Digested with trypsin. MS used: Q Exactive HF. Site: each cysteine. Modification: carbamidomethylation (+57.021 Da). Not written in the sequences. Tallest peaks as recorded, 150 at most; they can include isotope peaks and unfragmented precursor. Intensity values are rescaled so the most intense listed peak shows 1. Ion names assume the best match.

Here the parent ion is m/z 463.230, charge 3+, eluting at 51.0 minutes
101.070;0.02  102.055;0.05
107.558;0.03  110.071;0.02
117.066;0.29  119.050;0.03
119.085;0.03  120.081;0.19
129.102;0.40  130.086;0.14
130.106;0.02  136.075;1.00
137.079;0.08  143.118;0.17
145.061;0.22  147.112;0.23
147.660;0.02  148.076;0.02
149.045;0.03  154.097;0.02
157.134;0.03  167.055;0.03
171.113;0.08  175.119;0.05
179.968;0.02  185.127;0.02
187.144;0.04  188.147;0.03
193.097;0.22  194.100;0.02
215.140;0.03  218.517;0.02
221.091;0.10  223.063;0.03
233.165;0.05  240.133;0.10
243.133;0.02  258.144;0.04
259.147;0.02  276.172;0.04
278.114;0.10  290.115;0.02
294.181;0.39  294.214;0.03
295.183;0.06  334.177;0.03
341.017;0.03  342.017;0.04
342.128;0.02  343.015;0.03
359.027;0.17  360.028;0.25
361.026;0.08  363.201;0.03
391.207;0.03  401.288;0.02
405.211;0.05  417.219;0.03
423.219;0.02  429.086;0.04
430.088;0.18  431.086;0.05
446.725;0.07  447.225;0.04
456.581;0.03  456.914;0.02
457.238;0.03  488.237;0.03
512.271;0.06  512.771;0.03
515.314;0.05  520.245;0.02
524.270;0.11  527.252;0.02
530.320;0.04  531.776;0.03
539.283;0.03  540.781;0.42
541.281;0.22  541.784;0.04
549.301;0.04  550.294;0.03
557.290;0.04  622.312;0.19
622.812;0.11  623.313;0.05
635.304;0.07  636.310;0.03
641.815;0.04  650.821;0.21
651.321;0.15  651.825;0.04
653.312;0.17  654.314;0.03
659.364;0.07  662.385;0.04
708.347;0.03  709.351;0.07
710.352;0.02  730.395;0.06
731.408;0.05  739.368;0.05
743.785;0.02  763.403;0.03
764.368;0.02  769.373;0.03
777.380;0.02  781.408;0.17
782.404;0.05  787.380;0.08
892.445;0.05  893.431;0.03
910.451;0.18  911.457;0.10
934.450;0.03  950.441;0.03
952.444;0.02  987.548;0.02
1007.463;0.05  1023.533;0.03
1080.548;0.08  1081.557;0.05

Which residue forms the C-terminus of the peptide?
Lysine [K].

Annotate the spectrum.
136.075  Imm-Y
540.781  y9(2+)
129.102  y1-18
294.181  y2
117.066  a2
147.112  y1
541.281  y9(2+) iso1
193.097  internal-GY-28
145.061  b2
650.821  y11(2+)
120.081  Imm-F
622.312  y10(2+)
910.451  y7
781.408  y6
143.118  internal-GL-28
653.312  y5
651.321  y11(2+) iso1
130.086  y1-17
524.270  y4
622.812  y10(2+) iso1
240.133  internal-EK-18
278.114  internal-GYG
221.091  internal-GY
911.457  y7 iso1
171.113  internal-GL
137.079  Imm-Y iso1
1080.548  y9
635.304  y5-18
446.725  y7-18(2+)
295.183  y2 iso1
512.271  y8(2+)
405.211  y3-18
102.055  Imm-E
1081.557  y9 iso1
623.313  y10(2+) iso2
782.404  y6 iso1
892.445  y7-18
276.172  y2-18
541.784  y9(2+) iso2
641.815  y11-18(2+)
258.144  internal-EK
651.825  y11(2+) iso2
447.225  y7-18(2+) iso1
893.431  y7-17
654.314  y5 iso1
763.403  y6-18
215.140  internal-LE-28
488.237  internal-EKET
512.771  y8(2+) iso1
334.177  internal-YGL
636.310  y5-18 iso1
391.207  y6(2+)
1023.533  y8
531.776  y9-18(2+)
423.219  y3
290.115  b3-18
194.100  internal-GY-28 iso1
130.106  y1-18 iso1
243.133  internal-LE

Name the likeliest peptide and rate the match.
1. SGYGLEKETEFK: 0.99

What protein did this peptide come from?
Imidazolonepropionase (hutI, A0ABN3ZFY3), residues 150 to 161.